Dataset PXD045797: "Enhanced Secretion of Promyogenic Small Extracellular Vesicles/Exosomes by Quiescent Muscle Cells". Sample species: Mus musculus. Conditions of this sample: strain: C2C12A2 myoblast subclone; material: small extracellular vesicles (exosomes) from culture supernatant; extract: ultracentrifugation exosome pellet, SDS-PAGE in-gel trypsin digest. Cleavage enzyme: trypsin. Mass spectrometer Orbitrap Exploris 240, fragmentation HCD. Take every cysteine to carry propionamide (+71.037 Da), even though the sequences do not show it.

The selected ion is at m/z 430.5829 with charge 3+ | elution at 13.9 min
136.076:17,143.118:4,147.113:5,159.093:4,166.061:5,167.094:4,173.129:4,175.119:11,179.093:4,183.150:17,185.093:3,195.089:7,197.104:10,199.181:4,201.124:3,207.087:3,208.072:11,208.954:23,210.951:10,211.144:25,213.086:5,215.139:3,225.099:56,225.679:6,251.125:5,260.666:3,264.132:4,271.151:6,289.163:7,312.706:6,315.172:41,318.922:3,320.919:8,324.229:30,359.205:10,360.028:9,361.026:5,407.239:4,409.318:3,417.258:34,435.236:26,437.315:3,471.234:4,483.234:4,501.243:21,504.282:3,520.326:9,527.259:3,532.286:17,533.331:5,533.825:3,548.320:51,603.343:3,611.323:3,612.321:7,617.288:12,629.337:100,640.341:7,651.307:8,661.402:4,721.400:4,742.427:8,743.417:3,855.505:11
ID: SHPLLIPDNRK (0.99)
Molecular formula: C57H96N18O16
Monoisotopic mass: 1288.7252 Da
Bond coverage: 7 of 10
Neutral mass: 1288.727 Da
Residues whose order the peaks leave open: S1-H2, P3-L4, N9-R10
Ion assignments:
136.076:17 <none>,143.118:4 <none>,147.113:5 <y1>,159.093:4 <none>,166.061:5 <none>,167.094:4 <none>,173.129:4 <none>,175.119:11 <none>,179.093:4 <none>,183.150:17 <int. PL-CO>,185.093:3 <int. PD-CO>,195.089:7 <none>,197.104:10 <a2>,199.181:4 <none>,201.124:3 <none>,207.087:3 <b2-H2O>,208.072:11 <none>,208.954:23 <none>,210.951:10 <none>,211.144:25 <int. PL>,213.086:5 <int. PD>,215.139:3 <none>,225.099:56 <b2>,225.679:6 <none>,251.125:5 <none>,260.666:3 <none>,264.132:4 <none>,271.151:6 <int. NR>,289.163:7 <none>,312.706:6 <none>,315.172:41 <y5++>,318.922:3 <none>,320.919:8 <none>,324.229:30 <int. PLL>,359.205:10 <none>,360.028:9 <none>,361.026:5 <none>,407.239:4 <a4>,409.318:3 <none>,417.258:34 <y3>,435.236:26 <b4>,437.315:3 <int. PLLI>,471.234:4 <none>,483.234:4 <int. PDNR>,501.243:21 <none>,504.282:3 <none>,520.326:9 <a5>,527.259:3 <none>,532.286:17 <y4>,533.331:5 <y9++>,533.825:3 <none>,548.320:51 <b5>,603.343:3 <none>,611.323:3 <y5-H2O>,612.321:7 <none>,617.288:12 <none>,629.337:100 <y5>,640.341:7 <none>,651.307:8 <none>,661.402:4 <b6>,721.400:4 <none>,742.427:8 <y6>,743.417:3 <none>,855.505:11 <y7>